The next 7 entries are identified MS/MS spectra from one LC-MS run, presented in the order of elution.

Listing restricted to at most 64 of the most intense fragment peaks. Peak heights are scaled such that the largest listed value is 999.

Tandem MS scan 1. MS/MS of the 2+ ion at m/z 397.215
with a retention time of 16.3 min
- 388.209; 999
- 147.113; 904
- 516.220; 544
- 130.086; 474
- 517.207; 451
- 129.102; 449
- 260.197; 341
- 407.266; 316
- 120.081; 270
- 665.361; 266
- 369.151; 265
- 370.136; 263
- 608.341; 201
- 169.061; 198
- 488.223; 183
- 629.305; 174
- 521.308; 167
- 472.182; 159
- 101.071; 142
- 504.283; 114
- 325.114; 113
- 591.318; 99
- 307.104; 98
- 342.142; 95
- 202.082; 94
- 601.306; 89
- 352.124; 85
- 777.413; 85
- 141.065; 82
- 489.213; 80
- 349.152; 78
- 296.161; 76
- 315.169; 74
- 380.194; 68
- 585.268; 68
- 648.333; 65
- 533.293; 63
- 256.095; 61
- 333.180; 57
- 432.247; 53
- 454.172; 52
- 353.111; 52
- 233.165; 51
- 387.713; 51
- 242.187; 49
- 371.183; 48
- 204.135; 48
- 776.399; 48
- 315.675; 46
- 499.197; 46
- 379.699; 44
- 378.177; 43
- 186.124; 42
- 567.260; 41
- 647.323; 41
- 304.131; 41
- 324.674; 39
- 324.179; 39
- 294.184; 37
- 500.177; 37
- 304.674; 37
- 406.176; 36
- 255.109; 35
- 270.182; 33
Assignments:
* 388.209 = precursor-18^2
* 147.113 = y1
* 516.220 = b5-18
* 130.086 = y1-17
* 517.207 = b5-17
* 129.102 = y1-18
* 260.197 = y2
* 407.266 = y3
* 120.081 = F immonium
* 665.361 = y6
* 369.151 = b4-18
* 370.136 = b4-17
* 608.341 = y5
* 169.061 = b2-17
* 629.305 = b6-18
* 521.308 = y4
* 101.071 = a1
* 504.283 = y4-17
* 591.318 = y5-17
* 202.082 = internal-SN
* 349.152 = internal-SNF
* 296.161 = y5-17^2
* 648.333 = y6-17
* 256.095 = b3-17
* 242.187 = y2-18
* 324.674 = y6-17^2
* 324.179 = y6-18^2
* 304.674 = y5^2
* 255.109 = b3-18
First choice: QGSNFLK (confidence 99%)

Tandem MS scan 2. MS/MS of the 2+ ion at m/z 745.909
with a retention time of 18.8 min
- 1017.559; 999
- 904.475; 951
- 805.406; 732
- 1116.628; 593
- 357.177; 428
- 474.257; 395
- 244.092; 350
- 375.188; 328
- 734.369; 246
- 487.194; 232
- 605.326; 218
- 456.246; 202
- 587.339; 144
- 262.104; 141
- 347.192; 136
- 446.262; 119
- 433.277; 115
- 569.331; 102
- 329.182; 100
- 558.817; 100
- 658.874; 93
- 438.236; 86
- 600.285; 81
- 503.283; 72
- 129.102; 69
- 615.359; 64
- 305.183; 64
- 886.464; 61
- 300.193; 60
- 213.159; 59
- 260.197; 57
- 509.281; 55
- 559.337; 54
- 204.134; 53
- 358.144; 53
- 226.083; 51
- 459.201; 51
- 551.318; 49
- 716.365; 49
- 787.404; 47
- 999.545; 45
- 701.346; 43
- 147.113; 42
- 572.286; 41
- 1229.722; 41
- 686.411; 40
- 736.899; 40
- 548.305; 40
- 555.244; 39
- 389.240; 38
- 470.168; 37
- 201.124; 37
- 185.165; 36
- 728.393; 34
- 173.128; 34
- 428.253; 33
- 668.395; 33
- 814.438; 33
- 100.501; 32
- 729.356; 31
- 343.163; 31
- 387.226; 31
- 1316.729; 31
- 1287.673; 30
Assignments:
* 1017.559 = y10
* 904.475 = y9
* 805.406 = y8
* 1116.628 = y11
* 357.177 = b4-18
* 474.257 = b5
* 244.092 = b3-18
* 375.188 = b4
* 734.369 = y7
* 605.326 = y6
* 456.246 = b5-18
* 587.339 = b6
* 262.104 = b3
* 347.192 = a4
* 446.262 = a5
* 433.277 = y4
* 569.331 = b6-18
* 558.817 = y11^2
* 658.874 = y13^2
* 129.102 = y1-18
* 615.359 = y12^2
* 305.183 = y3
* 886.464 = y9-18
* 300.193 = internal-SIV
* 213.159 = internal-IV
* 509.281 = y10^2
* 204.134 = y2
* 716.365 = y7-18
* 999.545 = y10-18
* 147.113 = y1
* 1229.722 = y12
* 686.411 = b7
* 736.899 = precursor-18^2
* 548.305 = y5
* 201.124 = internal-SI
* 185.165 = internal-IV-28
* 173.128 = internal-SI-28
* 668.395 = b7-18
* 387.226 = internal-SSIV
* 1287.673 = b13
First choice: SSSIVIVAEGDKTGK (confidence 99%)

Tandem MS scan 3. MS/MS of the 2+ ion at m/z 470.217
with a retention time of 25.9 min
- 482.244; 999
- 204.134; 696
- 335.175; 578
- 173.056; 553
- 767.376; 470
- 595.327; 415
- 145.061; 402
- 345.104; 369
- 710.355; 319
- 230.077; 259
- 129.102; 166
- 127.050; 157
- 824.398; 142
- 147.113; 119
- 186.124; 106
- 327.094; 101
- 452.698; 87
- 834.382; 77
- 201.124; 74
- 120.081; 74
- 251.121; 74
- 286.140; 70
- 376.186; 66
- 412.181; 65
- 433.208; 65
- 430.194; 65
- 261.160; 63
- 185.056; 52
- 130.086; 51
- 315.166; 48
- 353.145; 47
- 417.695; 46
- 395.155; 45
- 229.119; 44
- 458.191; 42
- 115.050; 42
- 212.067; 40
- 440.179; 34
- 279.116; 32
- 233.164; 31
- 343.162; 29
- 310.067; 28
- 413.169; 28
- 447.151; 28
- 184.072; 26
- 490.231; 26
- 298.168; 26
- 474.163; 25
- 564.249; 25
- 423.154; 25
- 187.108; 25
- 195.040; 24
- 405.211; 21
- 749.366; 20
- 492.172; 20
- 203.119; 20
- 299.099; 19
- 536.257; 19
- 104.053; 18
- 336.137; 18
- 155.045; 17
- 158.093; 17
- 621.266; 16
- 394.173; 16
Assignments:
* 482.244 = y4
* 204.134 = y2
* 335.175 = y3
* 173.056 = b2
* 767.376 = y7
* 595.327 = y5
* 145.061 = a2
* 345.104 = b4
* 710.355 = y6
* 230.077 = b3
* 129.102 = y1-18
* 824.398 = y8
* 147.113 = y1
* 186.124 = y2-18
* 327.094 = b4-18
* 201.124 = internal-DI-28
* 120.081 = F immonium
* 251.121 = internal-FM-28
* 286.140 = internal-GDI
* 376.186 = internal-DIF
* 433.208 = internal-GDIF
* 430.194 = a5
* 261.160 = internal-IF
* 130.086 = y1-17
* 229.119 = internal-DI
* 458.191 = b5
* 115.050 = internal-GG
* 212.067 = b3-18
* 440.179 = b5-18
* 279.116 = internal-FM
* 233.164 = internal-IF-28
* 343.162 = internal-GGDI
* 298.168 = y5^2
* 187.108 = y2-17
* 749.366 = y7-18
* 104.053 = M immonium
* 336.137 = internal-FMG
* 155.045 = b2-18
First choice: DGGDIFMGK (confidence 99%)

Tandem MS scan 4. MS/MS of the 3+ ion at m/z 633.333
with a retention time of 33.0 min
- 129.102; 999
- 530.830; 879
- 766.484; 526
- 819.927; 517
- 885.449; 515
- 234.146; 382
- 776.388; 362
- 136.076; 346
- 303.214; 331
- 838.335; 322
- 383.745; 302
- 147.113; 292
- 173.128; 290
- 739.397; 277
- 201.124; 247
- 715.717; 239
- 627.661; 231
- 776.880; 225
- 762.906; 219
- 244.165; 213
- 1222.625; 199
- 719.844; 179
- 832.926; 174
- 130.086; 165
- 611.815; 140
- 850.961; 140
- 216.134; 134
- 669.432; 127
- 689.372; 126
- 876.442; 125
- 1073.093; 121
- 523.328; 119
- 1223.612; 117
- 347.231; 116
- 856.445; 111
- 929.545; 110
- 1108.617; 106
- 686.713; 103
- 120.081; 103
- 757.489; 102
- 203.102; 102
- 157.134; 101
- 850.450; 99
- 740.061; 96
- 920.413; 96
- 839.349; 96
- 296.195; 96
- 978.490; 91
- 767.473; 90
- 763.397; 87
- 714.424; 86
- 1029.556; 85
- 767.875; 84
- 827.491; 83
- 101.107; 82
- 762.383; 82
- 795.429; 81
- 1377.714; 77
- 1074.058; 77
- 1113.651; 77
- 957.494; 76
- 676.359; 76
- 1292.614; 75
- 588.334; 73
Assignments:
* 129.102 = y1-18
* 530.830 = y9^2
* 819.927 = y14^2
* 885.449 = y15^2
* 234.146 = y2
* 776.388 = b13^2
* 838.335 = b7
* 147.113 = y1
* 173.128 = internal-SL-28
* 201.124 = internal-SL
* 627.661 = precursor-17^3
* 762.906 = y13^2
* 719.844 = b12^2
* 832.926 = b14^2
* 130.086 = y1-17
* 216.134 = y2-18
* 689.372 = y12^2
* 876.442 = b15^2
* 347.231 = y3
* 120.081 = F immonium
* 757.489 = y7
* 767.875 = b13-17^2
* 101.107 = a1
First choice: KMNFSDDFRPSLLLSK (confidence 99%)

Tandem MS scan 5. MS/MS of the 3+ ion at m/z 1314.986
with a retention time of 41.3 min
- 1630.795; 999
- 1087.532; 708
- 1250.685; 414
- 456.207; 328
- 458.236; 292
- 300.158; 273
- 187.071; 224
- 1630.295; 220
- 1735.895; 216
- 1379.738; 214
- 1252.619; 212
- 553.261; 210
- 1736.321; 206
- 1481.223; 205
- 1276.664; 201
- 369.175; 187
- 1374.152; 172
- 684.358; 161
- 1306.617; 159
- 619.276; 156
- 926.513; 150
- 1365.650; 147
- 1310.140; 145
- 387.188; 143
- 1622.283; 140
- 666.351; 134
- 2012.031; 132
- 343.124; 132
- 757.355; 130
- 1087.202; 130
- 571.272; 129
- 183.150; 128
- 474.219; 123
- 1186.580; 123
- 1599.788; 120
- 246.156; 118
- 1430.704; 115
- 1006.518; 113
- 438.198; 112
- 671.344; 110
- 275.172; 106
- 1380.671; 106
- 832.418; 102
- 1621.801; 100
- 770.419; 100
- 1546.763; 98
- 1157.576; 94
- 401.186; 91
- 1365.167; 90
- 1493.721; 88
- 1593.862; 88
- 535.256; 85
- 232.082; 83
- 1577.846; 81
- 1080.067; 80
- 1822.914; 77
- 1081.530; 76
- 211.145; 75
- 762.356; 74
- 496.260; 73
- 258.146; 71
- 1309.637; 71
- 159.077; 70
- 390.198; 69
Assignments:
* 456.207 = b5-18
* 300.158 = b3
* 187.071 = b2
* 1630.295 = y30^2
* 553.261 = b6-18
* 1276.664 = y11
* 369.175 = b4-18
* 1374.152 = b27-17^2
* 684.358 = b7
* 1310.140 = y24^2 13C
* 387.188 = b4
* 666.351 = b7-18
* 571.272 = b6
* 474.219 = b5
* 1599.788 = y14
* 275.172 = y2
* 832.418 = y7
* 1621.801 = y30-17^2
* 1157.576 = y21-18^2
* 401.186 = internal-PAMT
* 1365.167 = y25-17^2
* 258.146 = y2-17
* 1309.637 = y24^2
* 159.077 = a2
* 390.198 = y3
First choice: DALSSPIPAMTIQDGNGSNYIVVGHEPFSINNTLDQK (confidence 90%)

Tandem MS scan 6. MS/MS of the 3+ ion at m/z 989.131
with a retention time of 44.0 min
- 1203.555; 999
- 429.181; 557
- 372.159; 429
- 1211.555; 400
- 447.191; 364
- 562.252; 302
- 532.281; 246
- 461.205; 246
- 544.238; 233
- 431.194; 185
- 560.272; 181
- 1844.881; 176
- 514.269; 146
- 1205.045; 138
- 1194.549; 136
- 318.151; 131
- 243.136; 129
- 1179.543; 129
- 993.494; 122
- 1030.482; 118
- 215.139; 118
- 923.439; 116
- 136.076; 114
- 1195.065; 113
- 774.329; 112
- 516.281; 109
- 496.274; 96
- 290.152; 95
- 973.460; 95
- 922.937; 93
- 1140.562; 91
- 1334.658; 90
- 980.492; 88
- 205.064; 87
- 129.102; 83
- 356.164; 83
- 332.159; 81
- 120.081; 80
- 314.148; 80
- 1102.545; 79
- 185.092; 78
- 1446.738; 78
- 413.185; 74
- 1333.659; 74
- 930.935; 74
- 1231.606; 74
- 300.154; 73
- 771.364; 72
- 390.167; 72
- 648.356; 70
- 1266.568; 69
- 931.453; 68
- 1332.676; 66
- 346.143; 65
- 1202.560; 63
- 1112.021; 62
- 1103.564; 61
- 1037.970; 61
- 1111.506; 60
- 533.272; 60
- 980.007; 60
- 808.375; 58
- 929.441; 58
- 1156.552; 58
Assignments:
* 1203.555 = y20^2
* 429.181 = b4-18
* 372.159 = b3-18
* 447.191 = b4
* 562.252 = internal-PSFET
* 532.281 = a5
* 461.205 = internal-PSFE
* 560.272 = b5
* 1844.881 = y15
* 1194.549 = y20-18^2
* 318.151 = internal-LM(ox)G
* 243.136 = b2
* 993.494 = y8
* 215.139 = a2
* 923.439 = y15^2 13C
* 136.076 = Y immonium
* 1195.065 = y20-17^2
* 496.274 = b5-64
* 973.460 = y16^2
* 922.937 = y15^2
* 1140.562 = y9
* 205.064 = internal-M(ox)G
* 129.102 = y1-18
* 332.159 = internal-PSF
* 120.081 = F immonium
* 314.148 = internal-PSF-18
* 185.092 = internal-PS
* 390.167 = b3
* 1037.970 = y17^2
* 1111.506 = y18^2
* 808.375 = y13-17^2
First choice: ELM(ox)GIPSFETPDYSELFSEEKEMIK (confidence 90%)

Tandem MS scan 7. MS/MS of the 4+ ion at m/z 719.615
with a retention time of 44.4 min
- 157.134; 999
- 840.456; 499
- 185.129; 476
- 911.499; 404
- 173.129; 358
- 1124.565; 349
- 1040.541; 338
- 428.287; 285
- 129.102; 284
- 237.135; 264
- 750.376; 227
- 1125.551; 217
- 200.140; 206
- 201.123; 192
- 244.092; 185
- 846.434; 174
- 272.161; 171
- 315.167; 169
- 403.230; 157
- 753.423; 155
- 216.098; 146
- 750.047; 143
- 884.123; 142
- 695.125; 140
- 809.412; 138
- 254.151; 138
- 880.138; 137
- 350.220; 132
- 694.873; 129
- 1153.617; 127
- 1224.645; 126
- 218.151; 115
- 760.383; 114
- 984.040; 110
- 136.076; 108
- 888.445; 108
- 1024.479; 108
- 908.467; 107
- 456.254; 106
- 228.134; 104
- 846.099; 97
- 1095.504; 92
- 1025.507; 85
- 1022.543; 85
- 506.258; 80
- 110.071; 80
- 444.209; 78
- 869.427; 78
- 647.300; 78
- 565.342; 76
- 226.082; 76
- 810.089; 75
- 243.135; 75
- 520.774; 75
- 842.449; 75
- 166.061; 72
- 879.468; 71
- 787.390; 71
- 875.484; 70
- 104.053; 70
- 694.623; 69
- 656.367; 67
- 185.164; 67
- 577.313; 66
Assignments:
* 157.134 = a2
* 840.456 = y8
* 185.129 = b2
* 911.499 = y9
* 1124.565 = y20^2
* 1040.541 = y10
* 428.287 = y4
* 129.102 = y1-18
* 750.376 = y20^3 13C
* 200.140 = y2-18
* 201.123 = y2-17
* 244.092 = internal-NE
* 272.161 = b3
* 315.167 = internal-SIN
* 753.423 = y7
* 216.098 = internal-NE-28
* 750.047 = y20^3
* 254.151 = b3-18
* 1153.617 = y11
* 1224.645 = y12
* 218.151 = y2
* 136.076 = Y immonium
* 456.254 = y9^2
* 228.134 = internal-IN
* 1022.543 = y10-18
* 110.071 = H immonium
* 444.209 = internal-SINE
* 565.342 = y5
* 226.082 = internal-NE-18
* 243.135 = internal-LE
* 520.774 = y10^2
* 104.053 = M immonium
* 577.313 = y11^2
First choice: ALSINEPEMMKYMLALEASSTHPIAK (confidence 90%)

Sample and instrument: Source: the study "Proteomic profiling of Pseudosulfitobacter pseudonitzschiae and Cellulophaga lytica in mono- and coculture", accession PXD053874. Species listed for the study: Cellulophaga lytica and Pseudosulfitobacter pseudonitzschiae. The study examines how coculture on agar affects the proteomes of the marine bacteria Pseudosulfitobacter pseudonitzschiae SW and Cellulophaga lytica PlyA2, which interact through microbial hitchhiking. Monocultures of each strain and cocultures were grown on rich marine agar, with four biological replicate plates per condition, and analysed by label-free shotgun proteomics. Cells harvested from RMAR agar plates, lysed in SDS/DTT buffer by sonication, digested using protein aggregation capture on microparticles; nano-LC (nLC1000) Orbitrap Exploris 480 data-dependent MS/MS, label-free quantification with MaxQuant. Experimental condition: material: cells from agar colonies; medium: RMAR agar (1.2% agar). Proteins were digested with trypsin. Fragment spectra were generated by HCD and measured on Orbitrap Exploris 480.